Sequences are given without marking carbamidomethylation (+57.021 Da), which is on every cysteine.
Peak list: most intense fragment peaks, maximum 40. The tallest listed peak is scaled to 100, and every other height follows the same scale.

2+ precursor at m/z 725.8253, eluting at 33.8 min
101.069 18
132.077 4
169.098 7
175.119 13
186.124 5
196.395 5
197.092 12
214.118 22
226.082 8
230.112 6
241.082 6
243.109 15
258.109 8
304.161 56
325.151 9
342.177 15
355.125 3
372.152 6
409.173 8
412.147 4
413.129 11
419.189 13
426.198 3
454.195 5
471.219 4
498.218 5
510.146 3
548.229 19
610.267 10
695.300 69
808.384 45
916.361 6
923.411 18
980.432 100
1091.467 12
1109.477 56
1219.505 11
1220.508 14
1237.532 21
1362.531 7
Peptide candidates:
1. VNQEGDIFEDER (0.99)
Modified residues: none
Elemental formula: C60H91N17O25
Matched intensity: 83%
Cleavages seen: 10 of 11
Observed mass: 1449.636 Da
What each peak is: y1 = 175.119, a2 = 186.124, b2-NH3 = 197.092, b2 = 214.118, int QE-CO = 230.112, int NQ = 243.109, int QE = 258.109, y2 = 304.161, b3-NH3 = 325.151, b3 = 342.177, int NQE = 372.152, y3 = 419.189, b4-NH3 = 454.195, b4 = 471.219, y4 = 548.229, y10-H2O^2 = 610.267, y5 = 695.300, y6 = 808.384, y7 = 923.411, y8 = 980.432, y9-H2O = 1091.467, y9 = 1109.477, y10-NH3 = 1220.508, y10 = 1237.532

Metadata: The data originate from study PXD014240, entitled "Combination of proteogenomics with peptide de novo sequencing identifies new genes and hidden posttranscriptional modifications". Material from Sordaria macrospora was analysed. Recorded for this sample: strain: R19027 (wild type); genotype: wild type; genome: PRJNA391581; material: mycelium; time: 7 days; medium: BMM liquid medium; method: trypsin digestion, pH 8. Digestion enzyme: trypsin.